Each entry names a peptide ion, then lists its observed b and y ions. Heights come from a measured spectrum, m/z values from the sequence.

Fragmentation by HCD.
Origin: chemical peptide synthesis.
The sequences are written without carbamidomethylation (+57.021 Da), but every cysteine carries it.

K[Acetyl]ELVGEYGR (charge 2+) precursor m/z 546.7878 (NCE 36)
175.119 9 y1
232.140 5 y2
300.155 65 b2
395.204 25 y3
413.239 37 b3
524.246 5 y4
581.268 88 y5
680.336 64 y6
793.420 100 y7
922.463 34 y8

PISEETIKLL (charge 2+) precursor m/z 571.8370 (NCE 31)
132.102 30 y1
211.144 58 b2
245.186 50 y2
298.176 18 b3
373.281 52 y3
427.219 19 b4
486.365 10 y4
506.290 32 b9 2+
556.261 21 b5
587.413 12 y5
657.309 40 b6
716.455 6 y6
770.393 20 b7
845.498 7 y7
898.488 21 b8
932.530 100 y8
1011.572 5 b9
1045.614 22 y9

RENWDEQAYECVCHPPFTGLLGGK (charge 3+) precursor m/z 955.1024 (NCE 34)
147.113 16 y1
204.134 22 y2
261.156 44 y3
374.240 22 y4
445.261 5 y9 2+
493.787 18 y10 2+
515.223 6 b8 2+
544.345 8 y6
645.393 11 y7
661.276 7 b10 2+
701.300 30 b5
792.461 9 y8
830.343 13 b6
889.514 22 y9
939.370 5 b14 2+
958.401 10 b7
986.567 100 y10
1029.438 36 b8
1123.626 7 y11
1188.992 10 b19 2+
1192.502 15 b9
1245.534 9 b20 2+
1283.656 6 y12
1321.544 15 b10
1330.586 8 b22 2+
1580.643 9 b12
1740.674 10 b13
1877.733 12 b14

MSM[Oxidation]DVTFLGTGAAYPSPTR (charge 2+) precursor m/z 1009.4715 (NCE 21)
175.119 5 y1
366.115 3 b3
373.219 8 y3
460.251 3 y4
481.142 14 b4
557.304 86 y5
580.211 27 b5
681.258 14 b6
720.367 41 y6
791.405 16 y7
828.327 19 b7
862.442 11 y8
900.435 3 y17 2+
919.463 32 y9
941.411 38 b8
998.432 5 b9
1020.511 22 y10
1077.532 100 y11
1099.480 8 b10
1156.501 3 b11
1190.616 49 y12
1227.538 8 b12
1298.576 16 b13
1337.685 30 y13
1438.733 54 y14
1461.639 24 b14
1537.801 5 y15
1652.828 5 y16

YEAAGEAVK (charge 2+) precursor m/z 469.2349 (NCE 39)
147.113 62 y1
246.181 55 y2
293.113 67 b2
317.218 48 y3
364.150 15 b3
446.261 14 y4
503.282 45 y5
574.320 43 y6
645.357 100 y7
774.399 33 y8

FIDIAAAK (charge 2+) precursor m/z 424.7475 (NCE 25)
147.113 3 y1
218.150 5 y2
261.160 12 b2
289.187 5 y3
351.213 1 y7 2+
360.224 8 y4
376.187 5 b3
473.308 9 y5
588.335 100 y6
701.419 17 y7

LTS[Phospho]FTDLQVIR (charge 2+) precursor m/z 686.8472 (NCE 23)
175.119 55 y1
215.139 59 b2
288.203 39 y2
382.137 25 b3
387.271 30 y3
515.330 40 y4
579.781 12 y9 2+
628.414 38 y5
630.305 55 y10 2+
743.441 64 y6
745.280 23 b6
844.489 100 y7
991.557 40 y8
1158.555 70 y9

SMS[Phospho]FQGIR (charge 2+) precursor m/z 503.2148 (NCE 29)
175.119 47 y1
219.080 47 b2
288.203 13 y2
345.224 85 y3
386.078 9 b3
473.283 100 y4
620.352 74 y5
787.350 91 y6